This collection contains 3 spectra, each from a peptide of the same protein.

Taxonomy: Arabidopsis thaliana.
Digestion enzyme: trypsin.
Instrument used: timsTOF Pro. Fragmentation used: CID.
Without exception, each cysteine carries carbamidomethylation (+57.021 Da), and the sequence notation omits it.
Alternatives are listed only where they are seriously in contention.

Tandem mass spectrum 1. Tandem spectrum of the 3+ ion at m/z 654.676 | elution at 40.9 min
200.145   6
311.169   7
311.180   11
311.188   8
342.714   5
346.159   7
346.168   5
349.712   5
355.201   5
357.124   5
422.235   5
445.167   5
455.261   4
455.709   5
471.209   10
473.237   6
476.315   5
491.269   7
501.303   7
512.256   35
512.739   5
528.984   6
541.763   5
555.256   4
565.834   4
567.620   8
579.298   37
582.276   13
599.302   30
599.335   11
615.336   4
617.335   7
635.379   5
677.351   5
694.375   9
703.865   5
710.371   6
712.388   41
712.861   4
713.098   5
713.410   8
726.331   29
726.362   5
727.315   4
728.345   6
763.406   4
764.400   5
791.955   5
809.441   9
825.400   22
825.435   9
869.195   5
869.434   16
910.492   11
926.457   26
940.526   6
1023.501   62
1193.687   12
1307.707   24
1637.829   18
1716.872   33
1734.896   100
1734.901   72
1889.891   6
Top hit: NLPNVCKIPTVGSCQFK, 90%
Identified fragments:
355.201 internal-PTVG
471.209 internal-PNVC
512.256 y9++
582.276 y4
599.302 internal-PNVCK
712.388 internal-PNVCKI
712.861 y12++
726.331 y6
825.400 y7
926.457 y8
1023.501 y9
1637.829 y14
1716.872 y15-H2O
1734.896 y15

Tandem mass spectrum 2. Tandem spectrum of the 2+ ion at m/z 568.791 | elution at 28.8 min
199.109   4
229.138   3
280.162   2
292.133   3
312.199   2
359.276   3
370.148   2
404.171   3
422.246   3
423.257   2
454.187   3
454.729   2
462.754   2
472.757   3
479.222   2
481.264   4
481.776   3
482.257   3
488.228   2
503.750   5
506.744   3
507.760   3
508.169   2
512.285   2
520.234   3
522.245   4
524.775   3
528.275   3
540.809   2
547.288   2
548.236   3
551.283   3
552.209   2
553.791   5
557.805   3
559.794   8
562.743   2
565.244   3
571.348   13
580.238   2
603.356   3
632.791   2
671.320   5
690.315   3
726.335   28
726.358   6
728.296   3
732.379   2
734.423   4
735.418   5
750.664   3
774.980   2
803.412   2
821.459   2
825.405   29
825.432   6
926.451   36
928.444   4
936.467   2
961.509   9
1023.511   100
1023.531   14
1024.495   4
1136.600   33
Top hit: IPTVGSCQFK, 99%
Identified fragments:
199.109 internal-PT
312.199 b3
422.246 y3
454.729 y8-H2O++
559.794 p-H2O++
726.335 y6
825.405 y7
926.451 y8
1023.511 y9
1136.600 p

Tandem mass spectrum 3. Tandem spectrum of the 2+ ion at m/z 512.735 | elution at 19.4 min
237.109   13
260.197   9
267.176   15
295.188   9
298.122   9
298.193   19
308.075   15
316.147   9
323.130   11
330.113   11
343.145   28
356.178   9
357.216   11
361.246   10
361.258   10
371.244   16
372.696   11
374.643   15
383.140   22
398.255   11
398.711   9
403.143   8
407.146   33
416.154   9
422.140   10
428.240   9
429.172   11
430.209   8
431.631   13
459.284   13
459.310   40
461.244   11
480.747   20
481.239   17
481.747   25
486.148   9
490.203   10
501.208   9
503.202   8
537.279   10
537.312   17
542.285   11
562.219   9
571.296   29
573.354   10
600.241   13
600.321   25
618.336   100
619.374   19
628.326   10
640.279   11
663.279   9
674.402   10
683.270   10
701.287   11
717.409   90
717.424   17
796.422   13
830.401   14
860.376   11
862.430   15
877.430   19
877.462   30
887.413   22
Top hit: M(ox)CVCPTLK, 99%
Identified fragments:
260.197 y2
308.075 b2
343.145 b3-CH4SO
361.246 y3
407.146 b3
430.209 y7-H2O++
600.321 y5-H2O
618.336 y5
717.409 y6
877.430 y7

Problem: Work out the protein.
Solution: 2S seed storage protein 5 (SESA5, Q9FH31).

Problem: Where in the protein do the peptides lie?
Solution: MCVCPTLK (112-119), NLPNVCKIPTVGSCQFK (145-161), IPTVGSCQFK (152-161).

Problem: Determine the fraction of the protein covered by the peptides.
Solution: Coverage 15% (25/165 residues).